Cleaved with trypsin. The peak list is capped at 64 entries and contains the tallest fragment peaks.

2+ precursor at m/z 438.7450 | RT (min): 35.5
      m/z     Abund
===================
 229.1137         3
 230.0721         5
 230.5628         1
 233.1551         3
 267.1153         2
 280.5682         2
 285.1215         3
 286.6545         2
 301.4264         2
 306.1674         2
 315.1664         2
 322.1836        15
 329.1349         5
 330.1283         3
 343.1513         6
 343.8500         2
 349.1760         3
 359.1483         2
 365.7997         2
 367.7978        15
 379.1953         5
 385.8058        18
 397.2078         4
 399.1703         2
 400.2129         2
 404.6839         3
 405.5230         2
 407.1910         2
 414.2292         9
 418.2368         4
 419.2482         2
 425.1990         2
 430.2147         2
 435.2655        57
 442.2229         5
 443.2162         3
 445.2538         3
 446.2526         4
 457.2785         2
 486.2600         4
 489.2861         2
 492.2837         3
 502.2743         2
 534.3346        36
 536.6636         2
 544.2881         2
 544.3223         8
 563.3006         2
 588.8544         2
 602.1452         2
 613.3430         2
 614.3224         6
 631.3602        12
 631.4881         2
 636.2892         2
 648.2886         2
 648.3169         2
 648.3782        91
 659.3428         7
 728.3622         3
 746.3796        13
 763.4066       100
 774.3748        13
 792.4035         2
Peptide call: IDNVIFR (very high)
PTMs: none
Monoisotopic mass: 875.4865 Da
Precursor error: -12.6 ppm
Bond coverage: 5 of 6
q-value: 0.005
Precursor neutral mass: 875.475 Da
What each peak is: 229.1137 [b2], 315.1664 [a3], 322.1836 [y2], 343.1513 [b3], 414.2292 [a4], 418.2368 [y3-NH3], 425.1990 [b4-NH3], 435.2655 [y3], 442.2229 [b4], 534.3346 [y4], 631.3602 [y5-NH3], 648.3782 [y5], 746.3796 [y6-NH3], 763.4066 [y6]